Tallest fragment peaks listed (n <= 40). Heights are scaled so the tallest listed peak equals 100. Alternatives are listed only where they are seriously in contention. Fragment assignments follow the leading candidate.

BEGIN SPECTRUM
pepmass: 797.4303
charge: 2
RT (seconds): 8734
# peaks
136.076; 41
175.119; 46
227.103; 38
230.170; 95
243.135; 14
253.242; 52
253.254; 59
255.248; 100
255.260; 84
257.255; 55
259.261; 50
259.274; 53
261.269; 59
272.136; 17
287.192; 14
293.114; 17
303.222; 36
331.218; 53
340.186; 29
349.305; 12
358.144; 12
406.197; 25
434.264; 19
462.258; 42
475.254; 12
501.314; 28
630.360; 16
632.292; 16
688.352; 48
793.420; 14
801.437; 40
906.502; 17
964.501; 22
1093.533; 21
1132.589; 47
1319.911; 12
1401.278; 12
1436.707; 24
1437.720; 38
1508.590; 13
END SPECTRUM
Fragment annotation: 230.17 (intact tag) | 331.22 (b1) | 688.35 (b4) | 1132.59 (y9) | 175.12 (y1) | 462.26 (b2) | 136.08 (imm Y) | 801.44 (b5) | 303.22 (a1) | 340.19 (internal-PEL) | 501.31 (y4) | 406.20 (internal-ELY) | 964.50 (b6) | 1093.53 (b7) | 434.26 (a2) | 272.14 (y2-NH3) | 906.50 (y7) | 630.36 (y5) | 632.29 (internal-PELYE) | 793.42 (y6) | 358.14 (internal-MPE)
Possible peptides:
  (tmt)-TMPELYELVNR, firm
Mods: a TMT 6/10/11-plex tag on the N-terminus
Monoisotopic mass: 1592.8435 Da
Mass error: +1.6 ppm
Bonds covered: 7 of 10
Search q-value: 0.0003
Precursor neutral mass: 1592.846 Da

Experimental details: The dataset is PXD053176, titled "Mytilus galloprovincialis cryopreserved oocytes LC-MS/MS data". Sample from Mytilus galloprovincialis. Conditions of this sample: material: oocytes; multiplexed conditions: seawater control, DMSO 1.5 M, ethylene glycol 1.5 M, each cryoprotectant with flash freezing or monitored slow freezing; fraction: 4. Digestion of the proteins employed trypsin. Mass spectrometer used: LTQ Orbitrap Elite.